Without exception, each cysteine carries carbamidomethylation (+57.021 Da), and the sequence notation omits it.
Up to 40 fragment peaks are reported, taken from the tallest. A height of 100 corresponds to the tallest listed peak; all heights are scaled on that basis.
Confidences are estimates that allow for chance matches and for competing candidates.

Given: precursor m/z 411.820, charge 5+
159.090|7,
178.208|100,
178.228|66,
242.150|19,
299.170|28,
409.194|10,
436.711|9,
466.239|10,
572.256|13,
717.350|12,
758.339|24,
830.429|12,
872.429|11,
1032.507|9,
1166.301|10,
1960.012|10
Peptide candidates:
  RHDYWLLAGIINHGYAR (90%)
PTMs: none
Elemental formula: C95H139N29O23
Species: Homo sapiens
Order not shown by the fragments: R1-D3, L6-I10, N12-H13, G14-R17
Peak assignments: 159.090 (immonium W) | 242.150 (LAG internal) | 409.194 (b3) | 466.239 (y4) | 572.256 (b4) | 717.350 (y6) | 758.339 (b5) | 830.429 (y7)

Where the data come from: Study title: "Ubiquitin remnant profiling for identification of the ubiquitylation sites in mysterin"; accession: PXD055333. Source organism: Homo sapiens. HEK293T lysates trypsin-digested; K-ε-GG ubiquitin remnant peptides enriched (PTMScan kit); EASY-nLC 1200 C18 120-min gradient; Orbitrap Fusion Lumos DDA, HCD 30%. Digestion was done with trypsin. Mass spectrometer: Orbitrap Fusion Lumos. Fragmentation method: HCD.